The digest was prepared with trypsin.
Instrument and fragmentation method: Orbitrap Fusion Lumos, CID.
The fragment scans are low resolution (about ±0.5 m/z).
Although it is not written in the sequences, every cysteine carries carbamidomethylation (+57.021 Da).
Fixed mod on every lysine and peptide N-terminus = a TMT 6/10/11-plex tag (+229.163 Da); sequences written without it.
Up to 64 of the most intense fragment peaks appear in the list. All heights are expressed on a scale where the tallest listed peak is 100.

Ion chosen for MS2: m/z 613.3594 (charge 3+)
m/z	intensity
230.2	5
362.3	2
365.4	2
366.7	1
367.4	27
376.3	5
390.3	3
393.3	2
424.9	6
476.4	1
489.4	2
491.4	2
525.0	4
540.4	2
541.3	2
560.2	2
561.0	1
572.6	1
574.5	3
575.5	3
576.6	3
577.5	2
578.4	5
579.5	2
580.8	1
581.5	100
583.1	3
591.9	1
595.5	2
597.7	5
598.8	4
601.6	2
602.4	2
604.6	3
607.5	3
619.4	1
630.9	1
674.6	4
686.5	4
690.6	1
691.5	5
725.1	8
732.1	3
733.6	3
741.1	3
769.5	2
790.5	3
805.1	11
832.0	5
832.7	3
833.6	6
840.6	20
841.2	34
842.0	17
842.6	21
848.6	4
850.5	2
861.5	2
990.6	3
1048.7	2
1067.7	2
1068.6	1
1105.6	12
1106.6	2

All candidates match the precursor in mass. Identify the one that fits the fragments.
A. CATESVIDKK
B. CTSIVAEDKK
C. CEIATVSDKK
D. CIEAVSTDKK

Choice B, CTSIVAEDKK.

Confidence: secure, 99%
Interpreted peaks:
| m/z | ion |
|---|---|
| 376.3 | y1 |
| 733.6 | y2 |
| 367.4 | y2 2+ |
| 848.6 | y3 |
| 424.9 | y3 2+ |
| 489.4 | y4 2+ |
| 1048.7 | y5 |
| 525.0 | y5 2+ |
| 574.5 | y6 2+ |
| 674.6 | y8 2+ |
| 725.1 | y9 2+ |
| 390.3 | b1 |
| 578.4 | b3 |
| 691.5 | b4 |
| 790.5 | b5 |
| 861.5 | b6 |
| 990.6 | b7 |
| 1105.6 | b8 |
| 732.1 | b9 2+ |
| 579.5 | b3 isotope |
| 1106.6 | b8 isotope |